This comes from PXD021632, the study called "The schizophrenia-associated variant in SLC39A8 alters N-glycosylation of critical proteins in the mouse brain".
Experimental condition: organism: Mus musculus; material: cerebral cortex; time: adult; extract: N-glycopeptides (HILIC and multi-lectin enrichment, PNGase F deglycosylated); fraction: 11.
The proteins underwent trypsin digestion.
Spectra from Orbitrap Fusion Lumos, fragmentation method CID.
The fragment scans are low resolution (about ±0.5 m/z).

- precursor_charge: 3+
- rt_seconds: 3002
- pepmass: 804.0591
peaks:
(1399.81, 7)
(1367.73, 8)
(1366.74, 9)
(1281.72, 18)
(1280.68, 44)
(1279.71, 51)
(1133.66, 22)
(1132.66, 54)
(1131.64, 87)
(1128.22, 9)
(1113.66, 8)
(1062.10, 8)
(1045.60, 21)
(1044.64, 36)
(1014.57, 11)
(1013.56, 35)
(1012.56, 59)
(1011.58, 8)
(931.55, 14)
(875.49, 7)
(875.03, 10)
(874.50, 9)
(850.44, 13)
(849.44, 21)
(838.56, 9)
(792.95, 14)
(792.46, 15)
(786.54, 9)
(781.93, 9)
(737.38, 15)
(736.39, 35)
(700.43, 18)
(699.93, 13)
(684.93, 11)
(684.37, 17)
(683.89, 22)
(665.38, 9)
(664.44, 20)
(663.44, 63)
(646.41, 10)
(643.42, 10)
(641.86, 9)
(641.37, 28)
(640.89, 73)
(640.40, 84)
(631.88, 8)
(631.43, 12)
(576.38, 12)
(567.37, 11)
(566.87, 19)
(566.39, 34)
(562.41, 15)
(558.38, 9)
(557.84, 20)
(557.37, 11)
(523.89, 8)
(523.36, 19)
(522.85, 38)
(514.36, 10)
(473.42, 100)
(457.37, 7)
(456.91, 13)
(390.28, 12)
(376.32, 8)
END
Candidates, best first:
#1 (+229.16)-NSMTPGNLSPGIYLC(+57.02)N(+0.98)ATNR - medium, 70%
#2 (+229.16)-NSMTPGNLSPGIYLC(+57.02)NATN(+0.98)R - very low, 25%
Same sequence; the site is what is uncertain.
Measured neutral mass: 2409.155 Da
What each peak is for the first candidate:
390.28 → y3
522.85 → b8²⁺
562.41 → b3
566.39 → b9²⁺
576.38 → y5
631.43 → y11-H2O²⁺
640.40 → y11²⁺
643.42 → b11²⁺
646.41 → b4-NH3
663.44 → b4
664.44 → b4 M+1
683.89 → y12²⁺
699.93 → b12²⁺
736.39 → y6
737.38 → y6 M+1
849.44 → y7
850.44 → y7 M+1
874.50 → y16²⁺
931.55 → b7
1012.56 → y8
1013.56 → y8 M+1
1044.64 → b8
1045.60 → b8 M+1
1113.66 → b9-H2O
1131.64 → b9
1132.66 → b9 M+1
1279.71 → y11
1280.68 → y11 M+1
1366.74 → y12
1367.73 → y12 M+1